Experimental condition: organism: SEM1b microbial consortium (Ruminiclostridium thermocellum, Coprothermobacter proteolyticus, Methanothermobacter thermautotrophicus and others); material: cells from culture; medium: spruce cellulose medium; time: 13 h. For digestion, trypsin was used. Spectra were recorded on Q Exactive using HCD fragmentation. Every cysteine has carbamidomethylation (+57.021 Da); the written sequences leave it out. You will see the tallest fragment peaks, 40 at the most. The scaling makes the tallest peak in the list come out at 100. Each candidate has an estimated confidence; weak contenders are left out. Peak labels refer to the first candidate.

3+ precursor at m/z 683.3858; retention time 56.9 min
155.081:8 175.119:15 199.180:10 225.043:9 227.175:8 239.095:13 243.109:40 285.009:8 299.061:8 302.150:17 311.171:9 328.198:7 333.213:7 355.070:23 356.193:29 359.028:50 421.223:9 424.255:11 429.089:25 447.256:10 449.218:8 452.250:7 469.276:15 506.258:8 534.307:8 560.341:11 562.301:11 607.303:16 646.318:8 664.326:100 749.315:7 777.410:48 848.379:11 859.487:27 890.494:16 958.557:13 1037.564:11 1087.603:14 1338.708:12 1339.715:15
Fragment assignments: {"175.119": "y(1)", "506.258": "y(4)", "607.303": "y(5)", "664.326": "y(6)", "777.410": "y(7)", "890.494": "y(8)", "1037.564": "y(9)", "1338.708": "y(12)", "243.109": "b(3)", "356.193": "b(4)", "469.276": "b(5)", "646.318": "y(6)-18", "452.250": "b(5)-17", "328.198": "a(4)", "155.081": "internal PG", "199.180": "internal LI-28", "227.175": "internal LI", "302.150": "internal PGF", "449.218": "internal PGFF", "562.301": "internal PGFFL", "1339.715": "y(12) 13C"}
Possible peptides:
1. GGQLILQPGFFLLGTTTER (0.90)
Modified residues: none | Theoretical neutral mass: 2047.1102 Da | Error: +12.4 ppm | Neutral mass: 2047.136 Da | Residues the ladder does not order: G1-Q3, L6-Q7, P8-F10, T16-E18